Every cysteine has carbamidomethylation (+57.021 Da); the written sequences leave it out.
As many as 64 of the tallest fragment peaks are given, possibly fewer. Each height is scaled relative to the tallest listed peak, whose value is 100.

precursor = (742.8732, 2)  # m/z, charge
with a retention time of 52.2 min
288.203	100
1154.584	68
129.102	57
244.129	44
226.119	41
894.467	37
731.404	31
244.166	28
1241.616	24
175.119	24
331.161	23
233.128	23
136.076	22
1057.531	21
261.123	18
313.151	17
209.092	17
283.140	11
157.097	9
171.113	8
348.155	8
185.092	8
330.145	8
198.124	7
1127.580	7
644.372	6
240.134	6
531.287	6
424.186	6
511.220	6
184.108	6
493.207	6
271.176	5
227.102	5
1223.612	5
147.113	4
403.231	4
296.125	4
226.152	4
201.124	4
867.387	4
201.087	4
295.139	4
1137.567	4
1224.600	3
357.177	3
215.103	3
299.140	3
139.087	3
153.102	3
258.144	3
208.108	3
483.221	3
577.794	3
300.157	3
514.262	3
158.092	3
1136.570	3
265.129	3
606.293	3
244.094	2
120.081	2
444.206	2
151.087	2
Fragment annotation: 175.119: y1 +R, 288.203: y2 +I, 403.231: y3 +D, 531.287: y4 +Q, 644.372: y5 +I, 731.404: y6 +S, 894.467: y7 +Y, 1057.531: y8 +Y, 1154.584: y9 +P, 577.794: y9++, 1241.616: y10 +S, 244.129: b2 +DK, 331.161: b3 +S, 158.092: y1-NH3, 271.176: y2-NH3, 514.262: y4-NH3, 1136.570: y9-H2O, 1137.567: y9-NH3, 1223.612: y10-H2O, 1224.600: y10-NH3, 226.119: b2-H2O, 227.102: b2-NH3, 313.151: b3-H2O, 157.097: int SP-CO, 185.092: int SP, 201.124: int SI, 233.128: int PY-CO, 244.094: int QD, 261.123: int PY, 330.145: int SPY-H2O, 348.155: int SPY, 357.177: int IQD, 424.186: int PYY, 444.206: int SIQD, 511.220: int SPYY, 136.076: immonium Y
Sequence: DKSPYYSIQDIR
Match probability: 99%
Other candidates: none close
Formula: C66H101N17O22; Share of listed intensity explained: 74%; From protein: Amino acid ABC transporter, amino acid-binding protein, putative (TDE_2092, Q73KX5); Measured neutral mass: 1483.732 Da; Residues whose order the peaks leave open: D1-K2

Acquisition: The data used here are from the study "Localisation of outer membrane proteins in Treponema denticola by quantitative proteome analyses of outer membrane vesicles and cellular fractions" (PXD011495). The sample originates from Treponema denticola ATCC 35405. The sample: strain: ATCC 35405. The protein sample was treated with trypsin for digestion. Measurements were performed with Q Exactive as the instrument.